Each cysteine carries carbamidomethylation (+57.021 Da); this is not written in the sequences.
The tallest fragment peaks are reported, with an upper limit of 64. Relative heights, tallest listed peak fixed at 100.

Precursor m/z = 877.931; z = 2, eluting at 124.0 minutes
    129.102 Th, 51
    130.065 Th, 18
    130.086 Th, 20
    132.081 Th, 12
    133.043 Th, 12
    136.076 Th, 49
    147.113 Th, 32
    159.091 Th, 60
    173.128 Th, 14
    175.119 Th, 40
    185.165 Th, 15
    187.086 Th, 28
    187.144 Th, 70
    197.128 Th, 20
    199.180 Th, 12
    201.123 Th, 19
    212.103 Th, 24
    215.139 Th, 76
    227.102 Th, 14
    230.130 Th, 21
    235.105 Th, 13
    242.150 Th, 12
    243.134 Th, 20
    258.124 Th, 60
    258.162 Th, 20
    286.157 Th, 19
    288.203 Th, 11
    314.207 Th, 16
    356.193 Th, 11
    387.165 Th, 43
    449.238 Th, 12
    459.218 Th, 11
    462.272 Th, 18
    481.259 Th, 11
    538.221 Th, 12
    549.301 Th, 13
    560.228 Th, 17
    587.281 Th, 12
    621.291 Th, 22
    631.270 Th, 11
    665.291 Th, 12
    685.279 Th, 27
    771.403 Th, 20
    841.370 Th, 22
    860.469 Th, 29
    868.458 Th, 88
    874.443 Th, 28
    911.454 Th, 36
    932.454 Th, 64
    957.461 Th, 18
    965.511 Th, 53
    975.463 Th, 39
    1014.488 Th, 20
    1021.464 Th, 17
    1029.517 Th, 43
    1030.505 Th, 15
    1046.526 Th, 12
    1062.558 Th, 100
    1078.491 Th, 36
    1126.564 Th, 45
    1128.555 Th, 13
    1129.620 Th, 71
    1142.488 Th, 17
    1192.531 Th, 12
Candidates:
1) AWELEPPPPEM(ox)PAFK	0.90
Intensity explained: 40%
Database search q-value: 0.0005
Order taken from the database: A1-W2, L4-E5, P8-M11, P12-F14
Ions assigned:
129.102	y1-H2O
130.086	y1-NH3
147.113	y1
159.091	Imm-W
230.130	a2
258.124	b2
387.165	b3
462.272	y4
771.403	y7-CH4SO
868.458	y8-CH4SO
932.454	y8
965.511	y9-CH4SO
1029.517	y9
1062.558	y10-CH4SO
1126.564	y10

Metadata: The analysed material came from Schistosoma mansoni. Experimental condition: material: male head; time: adult, 45 days after mouse infection; sex: male. The proteins had been digested by trypsin.